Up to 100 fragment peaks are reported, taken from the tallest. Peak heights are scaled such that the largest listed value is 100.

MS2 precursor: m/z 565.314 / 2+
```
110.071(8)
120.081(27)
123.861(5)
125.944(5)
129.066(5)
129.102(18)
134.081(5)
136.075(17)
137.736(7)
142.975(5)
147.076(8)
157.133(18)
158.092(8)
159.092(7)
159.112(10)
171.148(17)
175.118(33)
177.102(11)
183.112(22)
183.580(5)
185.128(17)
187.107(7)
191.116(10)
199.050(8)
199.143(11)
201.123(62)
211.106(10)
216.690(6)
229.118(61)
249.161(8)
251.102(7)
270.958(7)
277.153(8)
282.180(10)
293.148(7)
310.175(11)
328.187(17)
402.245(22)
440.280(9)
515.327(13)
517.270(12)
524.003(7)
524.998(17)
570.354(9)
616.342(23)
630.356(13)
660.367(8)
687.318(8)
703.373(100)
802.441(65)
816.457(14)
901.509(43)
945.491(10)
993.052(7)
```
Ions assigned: y1 at 175.118 | y3 at 402.245 | y4 at 517.270 | y5 at 616.342 | y6 at 703.373 | y7 at 802.441 | y8 at 901.509 | b2 at 229.118 | b3 at 328.187 | y1-NH3 at 158.092 | b2-H2O at 211.106 | b3-H2O at 310.175 | a2 at 201.123 | internal VS-CO at 159.112 | internal VV-CO at 171.148 | internal VS at 187.107 | internal VV at 199.143
Putative peptide: EVVVSVDNIR, 99%
Mods: none; Share of listed intensity explained: 58%; Backbone bonds with an ion: 7 of 9; Neutral mass: 1128.613 Da

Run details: organism=Arabidopsis thaliana. Sample details: genotype: PRR9:PRR9-GFP transgenic; material: seedlings; treatment: blue light 40 µmol m-2 s-1; time: 5 h blue light from ZT0 (ZT5); medium: MS medium with 3% sucrose; extract: GFP-Trap immunoprecipitation of PRR9-GFP, on-bead trypsin digest. Digestion of the proteins employed trypsin. Mass spectrometer Orbitrap Fusion Lumos, fragmentation HCD.